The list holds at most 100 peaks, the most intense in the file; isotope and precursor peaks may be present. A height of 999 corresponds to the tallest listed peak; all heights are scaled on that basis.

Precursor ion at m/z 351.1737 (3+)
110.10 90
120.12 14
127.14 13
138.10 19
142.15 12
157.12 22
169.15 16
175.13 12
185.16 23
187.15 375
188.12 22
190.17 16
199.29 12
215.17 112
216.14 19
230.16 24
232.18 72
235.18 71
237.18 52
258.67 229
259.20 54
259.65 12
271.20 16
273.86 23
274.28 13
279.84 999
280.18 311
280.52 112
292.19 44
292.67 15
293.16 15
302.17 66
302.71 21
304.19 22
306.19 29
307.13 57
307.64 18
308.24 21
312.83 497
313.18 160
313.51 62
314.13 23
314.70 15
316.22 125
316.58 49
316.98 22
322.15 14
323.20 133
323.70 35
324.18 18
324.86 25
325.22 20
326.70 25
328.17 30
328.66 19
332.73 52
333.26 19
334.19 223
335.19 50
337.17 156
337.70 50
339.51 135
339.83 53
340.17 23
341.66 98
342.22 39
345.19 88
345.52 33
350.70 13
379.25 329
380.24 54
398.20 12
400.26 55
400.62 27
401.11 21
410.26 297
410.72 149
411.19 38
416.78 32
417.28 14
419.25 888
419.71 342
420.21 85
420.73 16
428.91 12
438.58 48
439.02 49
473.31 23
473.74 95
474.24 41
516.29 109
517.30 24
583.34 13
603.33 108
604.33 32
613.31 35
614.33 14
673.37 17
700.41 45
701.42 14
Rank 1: DVHPSHFGR
Posterior probability: 0.99
Modified residues: none
Theoretical neutral mass: 1050.4995 Da
Precursor mass error: -0.2 ppm
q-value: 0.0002
Species: Bifidobacterium longum
Observed mass: 1050.499 Da
Order taken from the database: G8-R9
Annotation: 279.84 is y7³⁺, 419.25 is y7²⁺, 312.83 is y8³⁺, 187.15 is a2, 379.25 is y3, 258.67 is y4²⁺, 334.19 is b3-H2O, 337.17 is b6²⁺, 215.17 is b2, 516.29 is y4, 603.33 is y5, 341.66 is y6-H2O²⁺, 110.10 is immonium H, 345.19 is prec-H2O³⁺, 232.18 is y2, 380.24 is y3+i, 700.41 is y6, 604.33 is y5+i, 517.30 is y4+i, 701.42 is y6+i

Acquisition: The study covers Bifidobacterium longum subsp. infantis and Bifidobacterium longum subsp. infantis ATCC 15697 = JCM 1222 = DSM 20088. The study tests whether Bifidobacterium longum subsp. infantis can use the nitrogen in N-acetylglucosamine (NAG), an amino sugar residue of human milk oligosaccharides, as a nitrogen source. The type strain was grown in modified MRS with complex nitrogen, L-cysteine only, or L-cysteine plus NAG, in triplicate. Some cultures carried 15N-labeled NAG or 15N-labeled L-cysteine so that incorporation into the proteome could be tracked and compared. Mid-exponential cell pellets, PBS-washed, lysed in SDS and sonicated; S-Trap reduction, alkylation and trypsin digestion; ZipTip C18 cleanup; Easy-nLC 1000 nanoLC on Orbitrap Fusion, label-free, PEAKS search with 15N as a variable modification. The proteins were cleaved with trypsin. MS instrument: Orbitrap Fusion. Fragments were measured at unit resolution, so match them within 0.5 m/z.